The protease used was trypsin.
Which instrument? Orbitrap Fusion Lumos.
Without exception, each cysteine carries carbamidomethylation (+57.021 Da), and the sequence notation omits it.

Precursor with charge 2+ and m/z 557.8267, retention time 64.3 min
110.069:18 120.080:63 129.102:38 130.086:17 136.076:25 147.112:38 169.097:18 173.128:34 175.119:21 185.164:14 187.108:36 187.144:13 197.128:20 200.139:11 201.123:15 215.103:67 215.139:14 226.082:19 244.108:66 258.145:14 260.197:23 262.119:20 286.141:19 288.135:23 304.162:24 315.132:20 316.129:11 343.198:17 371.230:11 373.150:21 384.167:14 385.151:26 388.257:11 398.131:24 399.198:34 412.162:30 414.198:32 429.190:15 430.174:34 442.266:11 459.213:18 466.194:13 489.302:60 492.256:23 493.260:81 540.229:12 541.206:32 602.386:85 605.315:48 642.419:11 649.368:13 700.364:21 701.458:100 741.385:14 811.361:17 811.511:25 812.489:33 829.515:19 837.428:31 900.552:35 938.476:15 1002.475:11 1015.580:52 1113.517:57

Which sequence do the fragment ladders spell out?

Converting the precursor at m/z 557.8267 (2+) to neutral mass gives 1113.639 Da.

y series, C-terminal end first, starting from the mass of water plus a proton (19.018):
y1 147.112: +128.094 = K
y2 260.197: +113.085 = L/I
y3 388.257: +128.060 = Q
y4 489.302: +101.045 = T
y5 602.386: +113.084 = L/I
y6 701.458: +99.072 = V
y7 829.515: +128.057 = Q
y8 900.552: +71.037 = A
y9 1015.580: +115.028 = D
The last y ion falls 99.07 short of MH+, which corresponds to V

b-ion ladder, read starting at the N-terminus, from a single proton (1.007):
b2 215.103: +214.096 = a gap that may be D + V (this step gives no order)
b3 286.141: +71.038 = A
b4 414.198: +128.057 = Q

Peptide matched to the spectrum: VDAQVLTQIK, computed mass 1113.639 Da. Note that the steps do not separate L from I.

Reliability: high, 99%
Peak labels:
mz,ion
129.102,y1-H2O
130.086,y1-NH3
147.112,y1
187.108,a2
215.103,b2
258.145,a3
260.197,y2
286.141,b3
315.132,internal DAQ
343.198,internal LTQ
371.230,y3-NH3
388.257,y3
414.198,b4
442.266,y8-NH3++
489.302,y4
602.386,y5
701.458,y6
811.511,y7-H2O
812.489,y7-NH3
829.515,y7
900.552,y8
1015.580,y9